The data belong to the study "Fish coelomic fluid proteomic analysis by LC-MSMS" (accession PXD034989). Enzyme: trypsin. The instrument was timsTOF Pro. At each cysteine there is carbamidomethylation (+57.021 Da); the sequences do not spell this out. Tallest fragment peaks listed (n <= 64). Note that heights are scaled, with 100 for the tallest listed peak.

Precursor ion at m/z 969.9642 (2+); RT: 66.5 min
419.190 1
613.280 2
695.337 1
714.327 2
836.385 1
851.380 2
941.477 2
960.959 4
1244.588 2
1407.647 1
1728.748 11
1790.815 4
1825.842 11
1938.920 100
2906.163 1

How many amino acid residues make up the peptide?
Peptide length = 16 residues.

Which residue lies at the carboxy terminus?
Lysine [K].

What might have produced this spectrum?
IPGTYYFVFHTSSYEK
Chance of being right: 99%
Also possible: n/a

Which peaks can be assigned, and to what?
* 613.280 = y5+
* 695.337 = b6+
* 714.327 = y6+
* 836.385 = y13++
* 851.380 = y7+
* 941.477 = b8+
* 960.959 = precursor-H2O++
* 1244.588 = y10+
* 1407.647 = y11+
* 1825.842 = y15+
* 1938.920 = precursor+

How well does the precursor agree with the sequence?
The mass error is -3.2 ppm, as the calculated m/z is 969.9673.

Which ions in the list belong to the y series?
y5, y6, y7, y10, y11, y13 and y15.

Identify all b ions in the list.
b6 and b8.

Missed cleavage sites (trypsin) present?
Missed sites: 0.